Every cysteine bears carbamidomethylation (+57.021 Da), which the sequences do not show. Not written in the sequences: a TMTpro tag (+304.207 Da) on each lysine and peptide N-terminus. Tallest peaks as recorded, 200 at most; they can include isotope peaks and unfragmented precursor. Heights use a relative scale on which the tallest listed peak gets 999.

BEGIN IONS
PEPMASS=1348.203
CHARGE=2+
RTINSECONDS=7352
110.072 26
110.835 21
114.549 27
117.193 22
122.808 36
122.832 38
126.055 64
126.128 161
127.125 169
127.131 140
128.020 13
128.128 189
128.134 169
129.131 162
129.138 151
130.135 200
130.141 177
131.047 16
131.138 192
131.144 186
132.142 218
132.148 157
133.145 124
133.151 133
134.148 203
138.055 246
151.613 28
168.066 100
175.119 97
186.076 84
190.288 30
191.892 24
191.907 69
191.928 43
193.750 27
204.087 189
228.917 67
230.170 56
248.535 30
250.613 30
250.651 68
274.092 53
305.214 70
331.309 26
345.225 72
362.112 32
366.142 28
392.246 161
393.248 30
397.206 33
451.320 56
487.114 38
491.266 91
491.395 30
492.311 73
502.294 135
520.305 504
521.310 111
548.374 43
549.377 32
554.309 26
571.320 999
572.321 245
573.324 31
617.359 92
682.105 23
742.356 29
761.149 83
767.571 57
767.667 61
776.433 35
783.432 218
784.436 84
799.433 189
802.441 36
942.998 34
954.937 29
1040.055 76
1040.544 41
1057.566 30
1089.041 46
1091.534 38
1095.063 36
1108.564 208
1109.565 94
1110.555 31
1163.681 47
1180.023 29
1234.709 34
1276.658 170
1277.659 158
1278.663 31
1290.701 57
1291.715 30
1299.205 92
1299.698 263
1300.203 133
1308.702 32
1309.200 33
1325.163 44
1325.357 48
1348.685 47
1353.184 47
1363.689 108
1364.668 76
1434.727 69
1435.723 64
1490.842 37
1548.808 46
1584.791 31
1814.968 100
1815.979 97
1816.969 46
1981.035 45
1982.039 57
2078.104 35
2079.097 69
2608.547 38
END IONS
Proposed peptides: {"SQPPS[Phospho]PGLIASPAPPDLDPEAVR": "90%"}
Elemental formula: C110[13C]7H189N28[15N]2O40P
Monoisotopic mass: 2694.3591 Da
Bond coverage: 12 of 22
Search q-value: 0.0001
From protein: Rootletin (Crocc, Q8CJ40)
Location: 1479-1501
Assigned peaks: tag reporter = 126.128; tag reporter = 127.125; tag reporter = 127.131; tag reporter = 128.128; tag reporter = 128.134; tag reporter = 129.131; tag reporter = 129.138; tag reporter = 130.135; tag reporter = 130.141; tag reporter = 131.138; tag reporter = 131.144; tag reporter = 132.142; tag reporter = 132.148; tag reporter = 133.145; tag reporter = 133.151; tag reporter = 134.148; y1 = 175.119; tag ion = 305.214; y3 = 345.225; PPS[Phospho] internal = 362.112; b1 = 392.246; b1 13C = 393.248; PEAV internal = 397.206; a2 = 492.311; b2-H2O = 502.294; b2 = 520.305; b2 13C = 521.310; y5 = 571.320; y5 13C = 572.321; y5 13C2 = 573.324; b3 = 617.359; b5-H3PO4 = 783.432; b5-H3PO4 13C = 784.436; y7 = 799.433; y10-NH3 = 1091.534; y10 = 1108.564; y10 13C = 1109.565; b9-H3PO4 = 1163.681; b10-H3PO4 = 1234.709; y12 = 1276.658; y12 13C = 1277.659; y12 13C2 = 1278.663; p-H3PO4++ = 1299.205; p-H3PO4++ 13C = 1299.698; p-H3PO4++ 13C2 = 1300.203; y13 = 1363.689; y14 = 1434.727; y14 13C = 1435.723; y18 = 1814.968; y18 13C = 1815.979; y18 13C2 = 1816.969; y20-H3PO4 = 1981.035; y20-H3PO4 13C = 1982.039; y21-H3PO4 = 2078.104; y21-H3PO4 13C = 2079.097

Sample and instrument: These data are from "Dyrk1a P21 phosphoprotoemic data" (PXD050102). The biological source of the sample is Mus musculus. Whole brains snap-frozen, trypsin-digested, fractionated by solid-phase extraction; phosphopeptides enriched by site-specific antibody immunoaffinity (protein A beads); LC-MS/MS on Orbitrap Fusion. Sample details: material: whole brain; time: postnatal day 21; extract: phosphopeptide immunoaffinity enrichment. Protein cleavage by trypsin. The measurements used Orbitrap Fusion as the mass spectrometer and HCD for fragmentation.